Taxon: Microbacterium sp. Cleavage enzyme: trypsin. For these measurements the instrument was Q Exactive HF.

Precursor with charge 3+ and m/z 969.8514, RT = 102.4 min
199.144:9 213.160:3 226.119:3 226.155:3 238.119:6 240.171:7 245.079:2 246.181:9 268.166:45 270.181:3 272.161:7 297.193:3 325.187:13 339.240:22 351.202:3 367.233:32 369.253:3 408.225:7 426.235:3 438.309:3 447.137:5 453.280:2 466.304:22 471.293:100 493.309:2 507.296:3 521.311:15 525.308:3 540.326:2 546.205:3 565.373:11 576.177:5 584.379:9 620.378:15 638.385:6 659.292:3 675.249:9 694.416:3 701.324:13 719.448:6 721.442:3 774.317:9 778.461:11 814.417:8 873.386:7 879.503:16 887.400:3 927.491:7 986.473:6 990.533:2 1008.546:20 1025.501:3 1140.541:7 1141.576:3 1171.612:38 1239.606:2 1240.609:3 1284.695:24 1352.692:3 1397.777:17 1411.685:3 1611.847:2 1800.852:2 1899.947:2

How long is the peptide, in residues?
It contains 28 residues.

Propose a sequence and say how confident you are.
LGTPGLVVVESDEDVLLYETGHIPGAVK [very strong]

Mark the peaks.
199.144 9 int VV
213.160 3 int LV
226.119 3 int PGA
226.155 3 none
238.119 6 none
240.171 7 none
245.079 2 int DE
246.181 9 y2
268.166 45 int PGL
270.181 3 int GLV
272.161 7 b3
297.193 3 none
325.187 13 int PGAV
339.240 22 none
351.202 3 b4-H2O
367.233 32 int PGLV
369.253 3 none
408.225 7 b5-H2O
426.235 3 b5
438.309 3 none
447.137 5 int SDED
453.280 2 none
466.304 22 int PGLVV
471.293 100 y5
493.309 2 none
507.296 3 none
521.311 15 b6-H2O
525.308 3 none
540.326 2 none
546.205 3 none
565.373 11 int PGLVVV
576.177 5 none
584.379 9 y6
620.378 15 b7-H2O
638.385 6 b7
659.292 3 none
675.249 9 none
694.416 3 none
701.324 13 none
719.448 6 b8-H2O
721.442 3 y7
774.317 9 none
778.461 11 y8
814.417 8 none
873.386 7 none
879.503 16 y9
887.400 3 none
927.491 7 none
986.473 6 none
990.533 2 y10-H2O
1008.546 20 y10
1025.501 3 none
1140.541 7 none
1141.576 3 none
1171.612 38 y11
1239.606 2 none
1240.609 3 none
1284.695 24 y12
1352.692 3 none
1397.777 17 y13
1411.685 3 b14
1611.847 2 none
1800.852 2 none
1899.947 2 none

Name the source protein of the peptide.
Sulfurtransferase (NMQ05_08525, A0ACD4BAV4, Microbacterium maritypicum), residues 31 to 58.

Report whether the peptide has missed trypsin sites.
No site was missed.